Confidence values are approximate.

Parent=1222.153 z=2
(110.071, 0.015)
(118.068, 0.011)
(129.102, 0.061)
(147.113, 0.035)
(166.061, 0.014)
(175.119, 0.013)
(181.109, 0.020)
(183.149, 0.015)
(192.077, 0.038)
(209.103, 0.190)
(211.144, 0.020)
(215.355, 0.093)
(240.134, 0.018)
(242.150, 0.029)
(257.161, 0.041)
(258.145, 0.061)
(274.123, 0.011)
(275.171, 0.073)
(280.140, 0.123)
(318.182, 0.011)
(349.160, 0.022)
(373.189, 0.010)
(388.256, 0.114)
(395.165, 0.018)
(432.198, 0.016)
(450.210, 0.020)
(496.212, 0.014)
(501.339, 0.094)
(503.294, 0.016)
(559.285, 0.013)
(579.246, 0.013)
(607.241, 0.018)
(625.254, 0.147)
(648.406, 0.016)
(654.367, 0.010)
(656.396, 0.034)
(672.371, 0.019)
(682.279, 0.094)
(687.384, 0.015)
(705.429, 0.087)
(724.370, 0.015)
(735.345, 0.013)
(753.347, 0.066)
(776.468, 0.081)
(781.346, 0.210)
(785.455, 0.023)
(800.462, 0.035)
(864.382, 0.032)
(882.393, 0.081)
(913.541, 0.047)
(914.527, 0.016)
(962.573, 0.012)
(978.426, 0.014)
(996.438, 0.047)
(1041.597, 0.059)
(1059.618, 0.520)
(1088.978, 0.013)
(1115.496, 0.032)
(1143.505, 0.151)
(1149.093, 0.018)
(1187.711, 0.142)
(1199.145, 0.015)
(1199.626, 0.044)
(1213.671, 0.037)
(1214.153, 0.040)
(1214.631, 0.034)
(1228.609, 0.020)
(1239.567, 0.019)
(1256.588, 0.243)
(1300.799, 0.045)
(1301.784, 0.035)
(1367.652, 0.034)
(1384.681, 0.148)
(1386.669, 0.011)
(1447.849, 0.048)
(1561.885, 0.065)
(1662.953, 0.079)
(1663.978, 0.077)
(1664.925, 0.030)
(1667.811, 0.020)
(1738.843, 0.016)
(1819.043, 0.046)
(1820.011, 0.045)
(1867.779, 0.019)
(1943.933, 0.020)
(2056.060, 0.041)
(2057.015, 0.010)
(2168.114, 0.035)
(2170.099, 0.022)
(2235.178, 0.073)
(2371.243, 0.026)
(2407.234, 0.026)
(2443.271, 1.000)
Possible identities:
1. AHAS[Formyl]TEGVTNFLKPSVAGFLLQK: 55%
2. AHAST[Formyl]EGVTNFLKPSVAGFLLQK: 35%
The peaks do not settle the modification site.
Protein match: Phosphoglycerate kinase (LOC100831948, I1HI25); Location: 229-251; Precursor neutral mass: 2442.291 Da
Interpreted peaks (first sequence): imm H (110.071); y1-H2O (129.102); y1 (147.113); a2 (181.109); b2 (209.103); LQ internal (242.150); y2-H2O (257.161); y2-NH3 (258.145); y2 (275.171); b3 (280.140); GFL internal (318.182); y3 (388.256); b4 (395.165); b5 (496.212); y4 (501.339); NFLK internal (503.294); PSVAGF internal (559.285); b6-H2O (607.241); b6 (625.254); y5 (648.406); b7 (682.279); y6 (705.429); a8 (753.347); y7 (776.468); b8 (781.346); b9-H2O (864.382); b9 (882.393); y9 (962.573); b10-H2O (978.426); b10 (996.438); y10-H2O (1041.597); y10 (1059.618); b11 (1143.505); b22(2+) (1149.093); y11 (1187.711); b12-NH3 (1239.567); b12 (1256.588); y12 (1300.799); b13-NH3 (1367.652); b13 (1384.681); y13 (1447.849); y15 (1662.953); y17 (1819.043); b20 (2056.060); y21 (2235.178)

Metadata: Species of origin: Brachypodium distachyon. Recorded for this sample: material: leaf; health: healthy; extract: co-immunoprecipitation eluate, in-gel trypsin digest. The protease used was trypsin. Source instrument: Q Exactive HF. Charge deconvolution was applied to those fragments whose charge was readable.